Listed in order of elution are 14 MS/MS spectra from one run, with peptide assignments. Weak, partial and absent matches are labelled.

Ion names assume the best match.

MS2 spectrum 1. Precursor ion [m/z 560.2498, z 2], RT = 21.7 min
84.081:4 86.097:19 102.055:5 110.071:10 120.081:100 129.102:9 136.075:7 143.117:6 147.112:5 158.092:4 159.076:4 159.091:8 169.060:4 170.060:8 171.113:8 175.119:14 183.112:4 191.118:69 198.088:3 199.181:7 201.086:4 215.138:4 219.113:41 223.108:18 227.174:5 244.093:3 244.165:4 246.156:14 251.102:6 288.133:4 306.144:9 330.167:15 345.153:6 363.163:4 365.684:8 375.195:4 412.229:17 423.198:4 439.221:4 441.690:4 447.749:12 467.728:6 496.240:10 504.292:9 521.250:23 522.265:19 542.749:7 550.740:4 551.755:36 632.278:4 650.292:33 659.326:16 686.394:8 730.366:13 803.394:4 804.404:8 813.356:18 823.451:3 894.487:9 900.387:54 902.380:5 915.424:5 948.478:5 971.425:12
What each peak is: imm E (102.055), imm F (120.081), imm Y (136.075), y1-NH3 (158.092), int(AS) (159.076), y1 (175.119), a2 (191.118), b2 (219.113), int(SY-CO) (223.108), int(SY) (251.102), b3-H2O (288.133), b3 (306.144), y7-H2O^2 (441.690), y4 (521.250), parent-H2O^2 (550.740), y5-H2O (632.278), y5 (650.292), y7 (900.387), y8 (971.425)
Proposed peptide: FASYESQMR as its M+1 isotope
Certainty: 99%
Calculated monoisotopic mass: 1117.4862 Da; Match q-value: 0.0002; Order taken from the database: S6-M8

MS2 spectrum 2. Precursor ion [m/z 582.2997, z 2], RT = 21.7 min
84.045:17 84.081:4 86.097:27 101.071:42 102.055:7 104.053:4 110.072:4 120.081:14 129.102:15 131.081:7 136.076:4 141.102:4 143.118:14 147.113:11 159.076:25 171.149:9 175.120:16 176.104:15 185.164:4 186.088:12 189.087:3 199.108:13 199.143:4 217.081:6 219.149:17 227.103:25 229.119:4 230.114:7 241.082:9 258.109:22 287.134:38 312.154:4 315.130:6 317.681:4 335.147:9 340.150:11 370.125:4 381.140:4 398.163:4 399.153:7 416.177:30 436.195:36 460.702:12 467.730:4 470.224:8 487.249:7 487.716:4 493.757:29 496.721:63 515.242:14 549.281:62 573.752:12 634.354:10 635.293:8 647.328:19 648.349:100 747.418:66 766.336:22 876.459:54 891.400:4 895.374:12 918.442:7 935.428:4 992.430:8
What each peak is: imm E-H2O (84.045), imm L/I (86.097), imm Q (101.071), imm E (102.055), a2 (131.081), b2 (159.076), int(VV-CO) (171.149), y1 (175.120), int(GQ) (186.088), int(VV) (199.143), int(EV) (229.119), int(QE-CO) (230.114), int(QE) (258.109), b3 (287.134), int(GQE) (315.130), y2 (335.147), b4-H2O (398.163), b4-NH3 (399.153), b4 (416.177), y3 (436.195), a5 (487.249), y8-H2O^2 (493.757), b5 (515.242), y4 (549.281), y5 (648.349), y6 (747.418), y7 (876.459)
Proposed peptide: TGQEVVLTC[+57.0215]R as its M+1 isotope
Certainty: 99%
Calculated monoisotopic mass: 1161.5812 Da; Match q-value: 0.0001; Order taken from the database: T1-G2

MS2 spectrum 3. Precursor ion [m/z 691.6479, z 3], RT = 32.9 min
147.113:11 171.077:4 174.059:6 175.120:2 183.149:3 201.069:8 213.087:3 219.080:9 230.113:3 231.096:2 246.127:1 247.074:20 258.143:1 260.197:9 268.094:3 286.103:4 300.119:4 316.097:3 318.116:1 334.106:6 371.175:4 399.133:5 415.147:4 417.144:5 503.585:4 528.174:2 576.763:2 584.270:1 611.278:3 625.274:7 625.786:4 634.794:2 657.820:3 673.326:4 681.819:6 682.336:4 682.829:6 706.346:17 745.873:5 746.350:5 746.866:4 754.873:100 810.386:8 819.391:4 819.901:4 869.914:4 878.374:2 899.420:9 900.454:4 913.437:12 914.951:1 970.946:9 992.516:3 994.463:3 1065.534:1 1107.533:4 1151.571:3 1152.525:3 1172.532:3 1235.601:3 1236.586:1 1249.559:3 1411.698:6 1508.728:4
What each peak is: y1 (147.113), int(TE-H2O) (213.087), a2 (219.080), int(TE) (231.096), b2 (247.074), y2 (260.197), b3-H2O (316.097), b3 (334.106), b4-H2O (417.144), y10^2 (657.820), y11^2 (706.346), y12-H2O^2 (745.873), y12^2 (754.873), y13-H2O^2 (810.386), y13^2 (819.391), y13^2 iso1 (819.901), y14^2 (869.914), y15^2 (913.437), y16^2 (970.946), y9 (1151.571), y11 (1411.698), y12 (1508.728)
Proposed peptide: MDSTEPPYSENRFEEIK as its M+1 isotope
Certainty: 99%
Calculated monoisotopic mass: 2070.9204 Da; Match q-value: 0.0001; Order taken from the database: S9-E15

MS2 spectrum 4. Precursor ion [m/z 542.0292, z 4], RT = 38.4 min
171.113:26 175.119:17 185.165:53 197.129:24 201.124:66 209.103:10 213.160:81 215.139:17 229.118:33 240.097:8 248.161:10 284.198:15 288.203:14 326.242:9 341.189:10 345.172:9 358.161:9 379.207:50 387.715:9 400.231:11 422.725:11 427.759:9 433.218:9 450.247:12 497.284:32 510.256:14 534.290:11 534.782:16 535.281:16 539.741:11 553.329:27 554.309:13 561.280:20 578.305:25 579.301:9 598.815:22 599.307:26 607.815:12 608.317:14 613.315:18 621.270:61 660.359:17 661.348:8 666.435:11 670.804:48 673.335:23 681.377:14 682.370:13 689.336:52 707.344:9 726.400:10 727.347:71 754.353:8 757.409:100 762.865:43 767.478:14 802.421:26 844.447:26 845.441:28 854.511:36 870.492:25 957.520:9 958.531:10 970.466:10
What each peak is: y1 (175.119), a2 (215.139), y2 (288.203), y5^2 (341.189), b6-H2O^2 (345.172), int(HQL) (379.207), y6^2 (422.725), b4-H2O (433.218), int(LAHQ) (450.247), y8-NH3^2 (534.782), y8-NH3^2 iso1 (535.281), y4 (553.329), b5-H2O (561.280), y9-NH3^2 (599.307), y9^2 (607.815), y9^2 iso1 (608.317), y10^2 (673.335), y5 (681.377), b6-H2O (689.336), b6 (707.344), b7-H2O (802.421), y6 (844.447), y7 (957.520), y7 iso1 (958.531)
Proposed peptide: ELAHQQIMQ[+0.9840]QIYQHQLR
Certainty: 55%
Other candidates: ELAHQQIMQQ[+0.9840]IYQHQLR - 40%
Same sequence; the site is what is uncertain.

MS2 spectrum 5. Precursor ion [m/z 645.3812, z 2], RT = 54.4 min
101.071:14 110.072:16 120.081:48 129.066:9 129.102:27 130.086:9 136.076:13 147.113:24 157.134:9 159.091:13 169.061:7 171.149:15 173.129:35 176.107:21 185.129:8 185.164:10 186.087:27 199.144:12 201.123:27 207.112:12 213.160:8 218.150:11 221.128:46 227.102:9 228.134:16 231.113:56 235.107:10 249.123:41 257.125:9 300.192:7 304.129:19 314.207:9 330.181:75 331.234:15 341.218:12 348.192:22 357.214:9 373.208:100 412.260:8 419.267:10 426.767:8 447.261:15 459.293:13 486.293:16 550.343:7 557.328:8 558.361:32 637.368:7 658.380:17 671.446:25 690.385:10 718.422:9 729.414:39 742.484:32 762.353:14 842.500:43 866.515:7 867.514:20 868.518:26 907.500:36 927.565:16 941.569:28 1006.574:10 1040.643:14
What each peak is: imm F (120.081), y1-H2O (129.102), y1-NH3 (130.086), y1 (147.113), int(IA-CO) (157.134), int(VV-CO) (171.149), int(TV-CO) (173.129), int(IA) (185.129), int(VI-CO) (185.164), int(VV) (199.144), int(TV) (201.123), int(VI) (213.160), a2 (221.128), int(PE) (227.102), b2-H2O (231.113), b2 (249.123), int(TVV) (300.192), b3-H2O (330.181), b3 (348.192), int(IATA) (357.214), y3 (373.208), a4 (419.267), b4 (447.261), y4 (486.293), y5 (557.328), y6 (658.380), y7 (729.414), y8 (842.500), y9 (941.569), y10 (1040.643)
Proposed peptide: FTVVIATALPEK as its M+1 isotope
Certainty: 99%
Calculated monoisotopic mass: 1287.7438 Da; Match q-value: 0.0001; Order taken from the database: F1-T2, P10-E11

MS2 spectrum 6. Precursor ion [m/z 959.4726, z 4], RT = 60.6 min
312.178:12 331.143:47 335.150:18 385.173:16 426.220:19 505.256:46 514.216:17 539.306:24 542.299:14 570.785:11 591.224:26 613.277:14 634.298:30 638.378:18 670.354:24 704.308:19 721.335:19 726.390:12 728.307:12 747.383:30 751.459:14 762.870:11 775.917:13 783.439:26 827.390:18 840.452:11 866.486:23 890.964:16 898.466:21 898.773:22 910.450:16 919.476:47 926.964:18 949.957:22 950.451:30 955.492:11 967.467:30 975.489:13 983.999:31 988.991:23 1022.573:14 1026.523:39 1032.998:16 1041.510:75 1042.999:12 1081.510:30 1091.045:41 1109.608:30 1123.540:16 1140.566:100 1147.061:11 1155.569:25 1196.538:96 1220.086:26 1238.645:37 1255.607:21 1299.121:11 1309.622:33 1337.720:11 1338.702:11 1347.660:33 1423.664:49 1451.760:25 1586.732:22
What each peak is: y2 (312.178), int(PSAE) (385.173), y3 (426.220), b10-NH3^2 (505.256), int(PSAEE) (514.216), y4 (539.306), b5 (542.299), b11^2 (570.785), y5 (638.378), b6 (670.354), y13^2 (726.390), y6 (751.459), b15^2 (762.870), y14^2 (775.917), b7 (783.439), b16^2 (827.390), y7 (866.486), y16^2 (890.964), b8 (898.466), y25^3 (898.773), y17^2 (919.476), b9 (955.492), y18-NH3^2 (975.489), y18^2 (983.999), y9 (1022.573), b10 (1026.523), y19-NH3^2 (1032.998), y19^2 (1041.510), y20^2 (1091.045), y10 (1109.608), b11-NH3 (1123.540), b11 (1140.566), y21-NH3^2 (1147.061), y21^2 (1155.569), y22^2 (1220.086), y11 (1238.645), y23^2 (1255.607), y24^2 (1299.121), y12 (1337.720), y25^2 (1347.660), y13 (1451.760)
Proposed peptide: KQGDIQIDGANPSAEEVDEGTEVNVESGVDIVLNHR as its M+1 isotope
Certainty: 99%
Calculated monoisotopic mass: 3832.8351 Da; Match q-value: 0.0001; Order taken from the database: K1-I5, T21-E22, G28-V29, H35-R36

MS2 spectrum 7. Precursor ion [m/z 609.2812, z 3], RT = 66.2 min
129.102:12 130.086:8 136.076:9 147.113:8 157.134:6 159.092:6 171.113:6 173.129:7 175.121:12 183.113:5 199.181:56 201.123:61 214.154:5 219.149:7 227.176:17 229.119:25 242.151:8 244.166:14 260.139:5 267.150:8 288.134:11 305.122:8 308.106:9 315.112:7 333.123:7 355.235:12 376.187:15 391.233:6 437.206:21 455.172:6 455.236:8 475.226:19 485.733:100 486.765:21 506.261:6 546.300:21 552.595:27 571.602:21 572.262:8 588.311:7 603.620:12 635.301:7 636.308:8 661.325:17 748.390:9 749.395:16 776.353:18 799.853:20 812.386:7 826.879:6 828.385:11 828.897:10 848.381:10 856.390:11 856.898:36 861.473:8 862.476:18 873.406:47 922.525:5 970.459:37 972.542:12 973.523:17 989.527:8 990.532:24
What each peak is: y1 (175.121), a2 (201.123), b2 (229.119), int(C[+57.0215]AT-H2O) (315.112), int(C[+57.0215]AT) (333.123), b3 (376.187), y8^2 (437.206), int(FFC[+57.0215]) (455.172), y9^2 (485.733), y5 (546.300), y6 (661.325), y7 (776.353), y8 (873.406), y9 (970.459)
Proposed peptide: DLFFC[+57.0215]ATPPDDGNLSR as its M+1 isotope
Certainty: 99%
Calculated monoisotopic mass: 1823.8148 Da; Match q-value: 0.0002; Order taken from the database: D1-L2, F4-T7, G12-S15

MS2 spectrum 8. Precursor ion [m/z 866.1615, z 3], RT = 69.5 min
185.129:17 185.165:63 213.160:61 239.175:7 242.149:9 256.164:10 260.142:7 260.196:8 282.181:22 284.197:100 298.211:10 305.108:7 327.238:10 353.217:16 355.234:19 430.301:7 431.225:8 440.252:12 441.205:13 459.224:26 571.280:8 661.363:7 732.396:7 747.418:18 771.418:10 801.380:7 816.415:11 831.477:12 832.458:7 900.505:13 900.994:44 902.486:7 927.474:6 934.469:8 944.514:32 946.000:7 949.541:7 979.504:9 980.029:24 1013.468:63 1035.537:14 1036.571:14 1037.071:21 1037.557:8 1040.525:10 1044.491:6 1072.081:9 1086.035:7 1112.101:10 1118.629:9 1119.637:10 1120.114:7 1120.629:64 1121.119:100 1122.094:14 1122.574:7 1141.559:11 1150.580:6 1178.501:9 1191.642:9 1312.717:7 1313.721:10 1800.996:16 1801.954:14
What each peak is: a2 (185.165), b2 (213.160), int(LGA) (242.149), int(IAA) (256.164), y2 (260.196), int(PAL) (282.181), b3 (284.197), a4 (327.238), int(IAAP) (353.217), b4 (355.234), y4 (430.301), int(PALAS) (440.252), y19^2 (900.505), b11-H2O (1036.571), y24^2 (1120.114), y14 (1312.717), y14 iso1 (1313.721)
Proposed peptide: VIAAPALASPYGGIGHGLGAYGGLGLIK as its M+3 isotope
Certainty: 75%

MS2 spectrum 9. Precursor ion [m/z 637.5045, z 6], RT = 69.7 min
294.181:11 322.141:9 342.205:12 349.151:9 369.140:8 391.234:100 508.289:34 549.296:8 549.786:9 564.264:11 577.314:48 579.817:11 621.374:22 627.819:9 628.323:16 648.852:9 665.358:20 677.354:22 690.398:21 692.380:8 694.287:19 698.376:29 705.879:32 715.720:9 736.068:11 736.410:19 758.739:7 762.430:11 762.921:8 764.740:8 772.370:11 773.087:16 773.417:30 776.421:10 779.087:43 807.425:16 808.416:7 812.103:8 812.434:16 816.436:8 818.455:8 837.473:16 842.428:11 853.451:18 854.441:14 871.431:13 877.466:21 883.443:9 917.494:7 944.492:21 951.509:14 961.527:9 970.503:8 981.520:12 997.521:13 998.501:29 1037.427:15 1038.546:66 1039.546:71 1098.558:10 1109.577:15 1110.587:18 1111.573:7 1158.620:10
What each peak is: b9^2 (549.786), b6 (772.370), y21^3 (807.425), y7 (818.455), y15^2 (853.451), b7 (871.431), b14-H2O^2 (883.443), y16^2 (917.494), b8 (970.503), y8 (981.520), b9 (1098.558)
Proposed peptide: WDKNEVVVQWIEEQLSKPANESIIYHNIHAVK as its M+3 isotope
Certainty: 90%
Calculated monoisotopic mass: 3815.9635 Da; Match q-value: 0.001; Order taken from the database: W1-V6, W10-I11, E12-S16, P18-I24, H26-K32

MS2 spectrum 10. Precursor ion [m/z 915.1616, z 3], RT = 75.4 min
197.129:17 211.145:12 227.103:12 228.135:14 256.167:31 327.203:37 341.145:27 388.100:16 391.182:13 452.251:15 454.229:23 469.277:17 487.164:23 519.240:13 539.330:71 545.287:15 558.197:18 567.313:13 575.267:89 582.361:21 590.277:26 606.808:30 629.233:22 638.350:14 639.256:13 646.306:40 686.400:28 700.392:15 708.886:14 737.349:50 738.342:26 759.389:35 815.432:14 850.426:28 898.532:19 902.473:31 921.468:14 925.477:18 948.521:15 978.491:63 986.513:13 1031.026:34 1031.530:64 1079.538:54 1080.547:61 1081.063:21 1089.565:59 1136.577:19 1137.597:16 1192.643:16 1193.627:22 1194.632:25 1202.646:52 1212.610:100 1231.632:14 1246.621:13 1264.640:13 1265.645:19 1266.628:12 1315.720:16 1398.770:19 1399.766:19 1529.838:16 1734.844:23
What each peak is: int(VIN) (327.203), int(PEN) (341.145), int(LPEN) (454.229), b9^2 (545.287), int(PENIL) (567.313), y5 (575.267), y11^2 (606.808), int(PENILA) (638.350), y6 (646.306), b12^2 (708.886), y7 (759.389), y9 (986.513), b9 (1089.565), b10 (1202.646), y11 (1212.610), b11 (1315.720), b12-H2O (1398.770), b12-NH3 (1399.766), b13 (1529.838)
Proposed peptide: KLVINENYDIITLPENILAPTDDK as its M+2 isotope
Certainty: 90%
Calculated monoisotopic mass: 2740.4535 Da; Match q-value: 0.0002; Order taken from the database: K1-D9, P14-E15, N16-I17, P20-K24

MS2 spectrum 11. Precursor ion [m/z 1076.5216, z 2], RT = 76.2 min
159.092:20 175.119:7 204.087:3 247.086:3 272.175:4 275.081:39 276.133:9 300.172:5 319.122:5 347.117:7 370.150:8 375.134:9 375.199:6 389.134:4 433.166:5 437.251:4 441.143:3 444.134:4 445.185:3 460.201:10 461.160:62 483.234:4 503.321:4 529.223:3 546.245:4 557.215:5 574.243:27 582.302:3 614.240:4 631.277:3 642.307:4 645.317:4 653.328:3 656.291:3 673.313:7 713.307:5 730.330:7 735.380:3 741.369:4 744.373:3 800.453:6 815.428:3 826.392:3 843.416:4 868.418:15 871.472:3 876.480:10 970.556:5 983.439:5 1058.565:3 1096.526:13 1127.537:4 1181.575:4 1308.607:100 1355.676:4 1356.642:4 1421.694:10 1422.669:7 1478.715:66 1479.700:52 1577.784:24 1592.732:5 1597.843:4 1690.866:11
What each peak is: imm W (159.092), y1 (175.119), a2 (247.086), int(WL-CO) (272.175), b2 (275.081), int(WL) (300.172), int(C[+57.0215]W-CO) (319.122), int(C[+57.0215]W) (347.117), a3 (433.166), y3 (437.251), b3-NH3 (444.134), int(C[+57.0215]WL) (460.201), b3 (461.160), a4 (546.245), b4-NH3 (557.215), b4 (574.243), a5 (645.317), y5 (653.328), b5-NH3 (656.291), b5 (673.313), b6-NH3 (713.307), b6 (730.330), a7 (815.428), b7-NH3 (826.392), b7 (843.416), y7 (868.418), y8 (983.439), y9 (1096.526), y11 (1308.607), y12 (1421.694), y13 (1478.715), y14 (1577.784), y15 (1690.866)
Proposed peptide: NC[+57.0215]WLVGLPDLDQSSEYVR as its M+1 isotope
Certainty: 90%
Calculated monoisotopic mass: 2150.0103 Da; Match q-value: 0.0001; Order taken from the database: N1-C2, P8-D9, Q12-S13, S14-E15, Y16-V17

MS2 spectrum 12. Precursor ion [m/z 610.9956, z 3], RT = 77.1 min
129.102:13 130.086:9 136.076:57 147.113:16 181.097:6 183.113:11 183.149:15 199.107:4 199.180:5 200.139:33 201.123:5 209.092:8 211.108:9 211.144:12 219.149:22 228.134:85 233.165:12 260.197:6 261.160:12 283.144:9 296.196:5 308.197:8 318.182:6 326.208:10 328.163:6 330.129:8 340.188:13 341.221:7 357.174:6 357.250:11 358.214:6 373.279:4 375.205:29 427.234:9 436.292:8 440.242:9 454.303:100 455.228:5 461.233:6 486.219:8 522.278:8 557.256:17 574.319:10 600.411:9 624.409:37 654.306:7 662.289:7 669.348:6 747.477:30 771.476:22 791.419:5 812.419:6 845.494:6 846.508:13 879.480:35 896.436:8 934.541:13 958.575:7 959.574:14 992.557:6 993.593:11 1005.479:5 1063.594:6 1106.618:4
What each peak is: y1-H2O (129.102), y1-NH3 (130.086), imm Y (136.076), y1 (147.113), int(PI-CO) (183.149), a2 (200.139), b2-NH3 (211.108), int(PI) (211.144), b2 (228.134), y2 (260.197), int(LPP) (308.197), int(FGL) (318.182), int(EEA) (330.129), int(PIE) (340.188), b3 (357.174), y3 (357.250), y4-H2O (436.292), y4 (454.303), b4 (486.219), b5 (557.256), y6 (624.409), b6 (654.306), y7 (771.476), b8 (896.436), y8 (934.541)
Proposed peptide: NLEEAPIEYFGLPPLK as its M+1 isotope
Certainty: 99%
Calculated monoisotopic mass: 1828.9611 Da; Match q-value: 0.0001; Order taken from the database: N1-L2, I7-E8, G11-L12

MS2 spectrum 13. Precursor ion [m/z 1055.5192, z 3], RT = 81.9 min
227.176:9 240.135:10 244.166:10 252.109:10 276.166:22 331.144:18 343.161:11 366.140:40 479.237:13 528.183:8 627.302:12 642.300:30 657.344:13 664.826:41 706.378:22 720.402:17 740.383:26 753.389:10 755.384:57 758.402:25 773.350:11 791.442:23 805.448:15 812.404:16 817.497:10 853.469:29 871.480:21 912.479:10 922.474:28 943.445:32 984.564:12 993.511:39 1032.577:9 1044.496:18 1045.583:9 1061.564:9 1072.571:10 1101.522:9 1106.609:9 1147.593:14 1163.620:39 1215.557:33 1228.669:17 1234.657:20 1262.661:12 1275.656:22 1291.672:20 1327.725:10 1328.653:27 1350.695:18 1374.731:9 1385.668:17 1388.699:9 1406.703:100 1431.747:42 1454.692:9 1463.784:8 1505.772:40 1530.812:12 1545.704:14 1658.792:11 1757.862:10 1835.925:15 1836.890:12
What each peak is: int(II) (227.176), b2 (252.109), int(IGC[+57.0215]) (331.144), int(VN[+0.9840]GA) (343.161), b4 (479.237), b5 (642.300), b12^2 (664.826), y6 (720.402), y15^2 (753.389), b6 (755.384), b14^2 (773.350), y7 (791.442), b7 (812.404), y8 (922.474), b8 (943.445), y9 (993.511), b9 (1044.496), b10 (1101.522), y10 (1106.609), y11 (1163.620), b11 (1215.557), y12 (1234.657), y13 (1291.672), b12 (1328.653), b13 (1385.668), y14-H2O (1388.699), y14 (1406.703), y15 (1505.772), b14 (1545.704), b15 (1658.792), b16 (1757.862), y18 (1835.925)
Proposed peptide: HNLNYIGMTGNIGC[+57.0215]LVN[+0.9840]GAGLAMATMDIIK as its M+1 isotope
Certainty: 90%
Calculated monoisotopic mass: 3162.5334 Da; Order taken from the database: H1-N2, L3-N4, T25-K30

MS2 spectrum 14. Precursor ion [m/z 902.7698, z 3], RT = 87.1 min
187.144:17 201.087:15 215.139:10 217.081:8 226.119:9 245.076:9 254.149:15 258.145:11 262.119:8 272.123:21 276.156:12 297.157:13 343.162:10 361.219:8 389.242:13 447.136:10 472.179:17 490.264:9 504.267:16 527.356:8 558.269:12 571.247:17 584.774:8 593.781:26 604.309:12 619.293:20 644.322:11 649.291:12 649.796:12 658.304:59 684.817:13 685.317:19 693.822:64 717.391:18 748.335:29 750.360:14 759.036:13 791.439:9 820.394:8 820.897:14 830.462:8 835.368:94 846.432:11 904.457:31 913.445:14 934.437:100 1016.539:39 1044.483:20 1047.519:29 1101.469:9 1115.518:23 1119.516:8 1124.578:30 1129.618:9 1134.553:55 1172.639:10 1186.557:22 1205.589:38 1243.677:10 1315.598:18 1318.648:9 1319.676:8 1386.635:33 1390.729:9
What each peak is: a2 (187.144), int(AE) (201.087), b2 (215.139), int(SE) (217.081), int(ED) (245.076), b3-H2O (254.149), y2-H2O (258.145), int(AAE) (272.123), y2 (276.156), int(AAEA) (343.162), y3 (389.242), int(SEDD) (447.136), y4 (504.267), b11-H2O^2 (584.774), b11^2 (593.781), y5 (619.293), b12^2 (658.304), b13-H2O^2 (684.817), b13-H2O^2 iso1 (685.317), b13^2 (693.822), y6 (748.335), b14^2 (750.360), b16-H2O^2 (820.394), b16-H2O^2 iso1 (820.897), y7 (835.368), b8 (913.445), y8 (934.437), b9 (1044.483), y9 (1047.519), b10 (1115.518), y10 (1134.553), b11 (1186.557), y11 (1205.589), b12 (1315.598), b13 (1386.635)
Proposed peptide: TIGEDHFLMAAEALASLVSEDDLEK as its M+2 isotope
Certainty: 99%
Calculated monoisotopic mass: 2703.2949 Da; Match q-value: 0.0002; Order taken from the database: T1-I2, G3-L8, E24-K25

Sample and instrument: The sample was obtained from Psylliodes chrysocephalus. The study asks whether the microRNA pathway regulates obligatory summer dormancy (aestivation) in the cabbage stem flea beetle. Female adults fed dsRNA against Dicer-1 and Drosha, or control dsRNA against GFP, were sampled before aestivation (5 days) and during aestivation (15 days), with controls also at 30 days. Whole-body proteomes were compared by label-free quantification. The proteins underwent trypsin digestion. Spectra were acquired by HCD fragmentation; the instrument was Q Exactive.